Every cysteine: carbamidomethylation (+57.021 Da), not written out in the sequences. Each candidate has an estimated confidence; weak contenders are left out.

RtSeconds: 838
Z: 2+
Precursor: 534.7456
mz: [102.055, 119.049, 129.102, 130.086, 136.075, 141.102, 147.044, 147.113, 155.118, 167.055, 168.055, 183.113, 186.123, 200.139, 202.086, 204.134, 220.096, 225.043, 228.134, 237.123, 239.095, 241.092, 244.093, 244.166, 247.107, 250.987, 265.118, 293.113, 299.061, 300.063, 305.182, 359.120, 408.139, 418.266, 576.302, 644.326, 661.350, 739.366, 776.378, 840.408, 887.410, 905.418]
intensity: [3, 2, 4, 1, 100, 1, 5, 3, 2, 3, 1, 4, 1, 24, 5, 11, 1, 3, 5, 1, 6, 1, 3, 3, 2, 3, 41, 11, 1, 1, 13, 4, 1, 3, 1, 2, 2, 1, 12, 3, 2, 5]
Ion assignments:
imm Y	136.08
a2	265.12
y3	305.18
y7	776.38
y2	204.13
b2	293.11
y8	905.42
internal DQD	359.12
y1-H2O	129.10
y1	147.11
internal DQ	244.09
y4	418.27
imm E	102.06
y6	661.35
y8-H2O	887.41
y6-NH3	644.33
b3	408.14
y2-H2O	186.12
y1-NH3	130.09
Top hit: YEDQDLTGK (99%)
Chemical formula: C45H69N11O19 | Cleavages seen: 7 of 8 | Precursor neutral mass: 1067.477 Da

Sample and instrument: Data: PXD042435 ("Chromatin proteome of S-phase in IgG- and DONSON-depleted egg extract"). Taxon: Xenopus laevis. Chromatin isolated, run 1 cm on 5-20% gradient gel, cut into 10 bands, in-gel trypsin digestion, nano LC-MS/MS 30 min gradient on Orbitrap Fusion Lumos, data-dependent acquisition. Conditions of this sample: material: egg extract replicating chromatin; fraction: band 04. The digesting enzyme was trypsin. The instrument in this experiment was Orbitrap Fusion Lumos.